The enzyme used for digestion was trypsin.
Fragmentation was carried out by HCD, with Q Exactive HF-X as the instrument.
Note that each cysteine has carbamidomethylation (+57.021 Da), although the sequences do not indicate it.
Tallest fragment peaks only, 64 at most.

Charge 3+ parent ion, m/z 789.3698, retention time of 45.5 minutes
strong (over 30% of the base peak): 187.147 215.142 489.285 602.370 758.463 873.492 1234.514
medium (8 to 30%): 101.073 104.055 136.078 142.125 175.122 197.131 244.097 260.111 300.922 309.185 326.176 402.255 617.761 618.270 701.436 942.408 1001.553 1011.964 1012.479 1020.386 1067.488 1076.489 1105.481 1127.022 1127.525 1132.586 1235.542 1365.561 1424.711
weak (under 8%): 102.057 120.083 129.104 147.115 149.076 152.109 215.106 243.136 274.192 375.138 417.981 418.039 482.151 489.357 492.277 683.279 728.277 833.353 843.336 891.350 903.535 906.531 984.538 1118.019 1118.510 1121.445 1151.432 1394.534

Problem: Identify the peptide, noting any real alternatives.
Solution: {"LTESCDHVYEMQDGVLSQVR": 0.90}

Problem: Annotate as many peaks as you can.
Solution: 101.073 (imm Q) | 102.057 (imm E) | 104.055 (imm M) | 136.078 (imm Y) | 175.122 (y1) | 187.147 (a2) | 197.131 (b2-H2O) | 215.142 (b2) | 244.097 (int(QD)) | 260.111 (int(MQ)) | 274.192 (y2) | 326.176 (b3-H2O) | 375.138 (int(MQD)) | 402.255 (y3) | 489.285 (y4) | 492.277 (y9-H2O++) | 602.370 (y5) | 617.761 (b10++) | 683.279 (b11++) | 701.436 (y6) | 758.463 (y7) | 833.353 (b14++) | 843.336 (b7) | 873.492 (y8) | 942.408 (b8) | 984.538 (y9-NH3) | 1001.553 (y9) | 1011.964 (y17++) | 1067.488 (y18-H2O++) | 1076.489 (y18++) | 1105.481 (b9) | 1118.019 (y19-H2O++) | 1118.510 (y19-NH3++) | 1127.022 (y19++) | 1127.525 (y19++ M+1) | 1132.586 (y10) | 1234.514 (b10) | 1365.561 (b11) | 1424.711 (y12)

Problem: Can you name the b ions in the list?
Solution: b2, b7, b8, b9, b10, b11 and b14.